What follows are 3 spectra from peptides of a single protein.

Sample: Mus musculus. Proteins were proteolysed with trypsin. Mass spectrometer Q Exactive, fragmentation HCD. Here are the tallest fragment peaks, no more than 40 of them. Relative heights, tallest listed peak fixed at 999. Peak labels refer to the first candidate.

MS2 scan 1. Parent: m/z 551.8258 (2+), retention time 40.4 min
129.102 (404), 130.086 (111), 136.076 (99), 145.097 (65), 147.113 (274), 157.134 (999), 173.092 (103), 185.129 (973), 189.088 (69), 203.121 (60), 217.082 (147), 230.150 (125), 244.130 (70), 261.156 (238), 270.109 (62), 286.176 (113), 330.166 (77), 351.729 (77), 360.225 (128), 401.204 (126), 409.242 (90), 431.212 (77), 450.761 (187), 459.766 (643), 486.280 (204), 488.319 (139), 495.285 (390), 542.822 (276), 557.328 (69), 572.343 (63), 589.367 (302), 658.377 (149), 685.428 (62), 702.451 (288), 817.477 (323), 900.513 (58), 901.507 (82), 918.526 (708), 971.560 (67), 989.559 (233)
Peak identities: y1 +K = 147.113; y2 +N = 261.156; y3 +V = 360.225; y4 +K = 488.319; y5 +T = 589.367; y6 +L = 702.451; y6(2+) = 351.729; y7 +D = 817.477; y7(2+) = 409.242; y8 +T = 918.526; y8(2+) = 459.766; y9 +A = 989.559; y9(2+) = 495.285; b2 +LA = 185.129; b3 +T = 286.176; b4 +D = 401.204; y1-18 = 129.102; y1-17 = 130.086; y2-17 = 244.130; y5-17 = 572.343; y6-17 = 685.428; y8-18 = 900.513; y8-17 = 901.507; y8-18(2+) = 450.761; y9-18 = 971.560; y9-18(2+) = 486.280; a2 = 157.134; prec-18(2+) = 542.822; internal-AT-28 = 145.097; internal-AT = 173.092; internal-TD-28 = 189.088; internal-TD = 217.082; internal-TK = 230.150; internal-TDL = 330.166; internal-TDLT = 431.212
Peptide candidates:
1) LATDLTKVNK, 99%

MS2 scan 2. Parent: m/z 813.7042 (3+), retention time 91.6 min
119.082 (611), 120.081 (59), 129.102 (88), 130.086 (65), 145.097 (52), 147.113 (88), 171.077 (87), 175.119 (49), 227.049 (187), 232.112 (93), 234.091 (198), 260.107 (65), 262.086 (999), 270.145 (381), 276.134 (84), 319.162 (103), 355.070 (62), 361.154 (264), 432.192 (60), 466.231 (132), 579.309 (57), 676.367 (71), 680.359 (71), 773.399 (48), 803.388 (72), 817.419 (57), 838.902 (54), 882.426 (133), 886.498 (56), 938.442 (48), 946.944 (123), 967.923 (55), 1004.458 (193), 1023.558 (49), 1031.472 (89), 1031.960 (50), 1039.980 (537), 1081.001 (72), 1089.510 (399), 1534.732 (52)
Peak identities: y1 +K = 147.113; y3 +GD = 319.162; y4 +F = 466.231; y5 +L = 579.309; y6 +T = 680.359; y7 +H = 817.419; y13 = 1534.732; y14(2+) +A = 803.388; y15(2+) +A = 838.902; y16(2+) +S = 882.426; y17(2+) +E = 946.944; y18(2+) +D = 1004.458; y19(2+) +A = 1039.980; y20(2+) +V = 1089.510; b2 +TC(cam) = 262.086; b3 +V = 361.154; b4 +A = 432.192; y1-18 = 129.102; y1-17 = 130.086; y17-17(2+) = 938.442; y19-17(2+) = 1031.472; y20-17(2+) = 1081.001; a2 = 234.091; internal-C(cam)V-28 = 232.112; internal-C(cam)V = 260.107; imm F = 120.081
Peptide candidates:
1) TC(cam)VADESAANC(cam)DKSLHTLFGDK, 99%

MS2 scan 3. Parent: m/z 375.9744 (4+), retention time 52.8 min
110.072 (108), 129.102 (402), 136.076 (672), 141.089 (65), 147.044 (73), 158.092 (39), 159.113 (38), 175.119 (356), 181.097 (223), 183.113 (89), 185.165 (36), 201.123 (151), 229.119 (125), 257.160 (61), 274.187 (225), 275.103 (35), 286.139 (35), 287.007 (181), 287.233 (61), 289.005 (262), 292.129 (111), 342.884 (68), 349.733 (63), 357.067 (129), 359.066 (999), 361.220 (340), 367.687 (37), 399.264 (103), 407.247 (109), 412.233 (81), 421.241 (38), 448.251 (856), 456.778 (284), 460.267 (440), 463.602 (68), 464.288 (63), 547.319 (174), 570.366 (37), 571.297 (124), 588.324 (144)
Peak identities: y1 +R = 175.119; y2 +V = 274.187; y3 +S = 361.220; y4 +S = 448.251; y5 +V = 547.319; b2 +LD = 229.119; b3 +G = 286.139; b8(2+) = 421.241; y1-17 = 158.092; y2-17 = 257.160; b8-18(2+) = 412.233; a2 = 201.123
Peptide candidates:
1) LDGVKEKALVSSVR, 99%

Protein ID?
Albumin (Alb, P07724).

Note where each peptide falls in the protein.
TCVADESAANCDKSLHTLFGDK (76-97), LDGVKEKALVSSVR (206-219), LATDLTKVNK (258-267).

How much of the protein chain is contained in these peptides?
Together they cover 46 out of 608 residues (8%).